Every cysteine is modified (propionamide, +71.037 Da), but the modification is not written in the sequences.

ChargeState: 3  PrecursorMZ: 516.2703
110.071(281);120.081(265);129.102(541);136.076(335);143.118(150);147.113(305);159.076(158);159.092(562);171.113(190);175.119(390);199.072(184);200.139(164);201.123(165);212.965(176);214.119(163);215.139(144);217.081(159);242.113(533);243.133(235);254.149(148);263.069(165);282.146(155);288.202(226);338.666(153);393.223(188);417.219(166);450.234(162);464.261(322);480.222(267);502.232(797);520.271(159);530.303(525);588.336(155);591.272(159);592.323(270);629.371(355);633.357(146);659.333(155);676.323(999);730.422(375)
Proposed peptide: DARPLTATEQAAFR
Probability: 90%
Calculated mass: 1545.7900 Da
Protein: Serine/threonine-protein kinase N1 (PKN1, A1A4I4)
Position in protein: 922-935
Organism: Bos taurus
Observed mass: 1545.789 Da
Annotation: 120.081 imm F, 159.076 a2, 175.119 y1, 393.223 y3, 464.261 y4, 592.323 y5
Probably co-isolated: GGWTVIQNR (2+), giving 417.219 y3, 530.303 y4, 629.371 y5, 730.422 y6

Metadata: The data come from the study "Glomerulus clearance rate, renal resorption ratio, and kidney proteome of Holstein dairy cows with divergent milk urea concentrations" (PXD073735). Organism(s): Bos taurus. Sample details: strain: German Holstein; material: kidney cortex and medulla; medium: total mixed ration, 15% crude protein. The proteins were cleaved with trypsin. Source instrument: Q Exactive HF.